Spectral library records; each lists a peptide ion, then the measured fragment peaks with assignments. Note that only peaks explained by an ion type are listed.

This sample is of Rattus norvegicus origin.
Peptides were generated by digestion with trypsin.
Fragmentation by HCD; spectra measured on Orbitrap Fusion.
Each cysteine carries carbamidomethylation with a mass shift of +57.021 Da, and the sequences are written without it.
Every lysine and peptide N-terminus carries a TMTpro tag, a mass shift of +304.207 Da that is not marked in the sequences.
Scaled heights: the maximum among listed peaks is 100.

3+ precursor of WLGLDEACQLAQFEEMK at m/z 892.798
120.081 / 17 [F immonium],
159.091 / 12 [W immonium],
245.077 / 29 [internal-DE],
277.118 / 9 [internal-FE],
286.140 / 12 [internal-GLD],
289.096 / 40 [internal-CQ],
305.214 / 25 [tag ion],
360.133 / 9 [internal-ACQ],
451.320 / 100 [y1],
463.299 / 12 [a1],
491.293 / 40 [b1],
549.285 / 10 [y6-H2O²⁺],
582.360 / 49 [y2],
604.378 / 47 [b2],
661.399 / 36 [b3],
711.403 / 32 [y3],
774.483 / 44 [b4],
840.445 / 35 [y4],
889.510 / 49 [b5],
987.514 / 30 [y5],
1018.553 / 43 [b6],
1089.590 / 62 [b7],
1115.573 / 10 [y6],
1186.610 / 12 [y7],
1249.621 / 17 [b8],
1377.679 / 13 [b9]
Reliability: 0.90

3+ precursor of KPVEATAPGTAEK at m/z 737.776
155.081 / 11 [internal-PG],
256.129 / 12 [internal-PGT],
305.214 / 30 [tag ion],
369.262 / 53 [b1²⁺],
444.759 / 10 [y6-H2O²⁺],
451.319 / 65 [y1],
453.764 / 25 [y6²⁺],
467.322 / 17 [b3²⁺],
531.844 / 50 [b4²⁺],
567.362 / 42 [b5²⁺],
580.362 / 37 [y2],
608.880 / 26 [b6-H2O²⁺],
617.886 / 68 [b6²⁺],
644.399 / 17 [b7-H2O²⁺],
651.399 / 30 [y3],
653.404 / 35 [b7²⁺],
709.521 / 10 [a1],
752.447 / 13 [y4],
809.468 / 28 [y5],
888.510 / 9 [y6-H2O],
906.521 / 100 [y6],
977.557 / 14 [y7]
Reliability: 0.99

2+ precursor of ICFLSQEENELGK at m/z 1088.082
305.214 / 81 [tag ion],
308.106 / 10 [internal-CF],
390.303 / 57 [a1],
418.298 / 100 [b1],
421.190 / 9 [internal-CFL],
451.320 / 68 [y1],
508.341 / 83 [y2],
550.334 / 10 [a2],
578.329 / 59 [b2],
621.425 / 38 [y3],
697.402 / 30 [a3],
725.397 / 55 [b3],
732.457 / 8 [y4-H2O],
750.467 / 17 [y4],
810.486 / 17 [a4],
838.480 / 49 [b4],
864.510 / 17 [y5],
925.512 / 23 [b5],
993.552 / 16 [y6],
1035.561 / 10 [b6-H2O],
1053.570 / 14 [b6],
1122.595 / 17 [y7],
1182.613 / 14 [b7],
1250.652 / 7 [y8],
1311.657 / 9 [b8],
1337.687 / 17 [y9],
1554.736 / 10 [b10]
Reliability: 0.99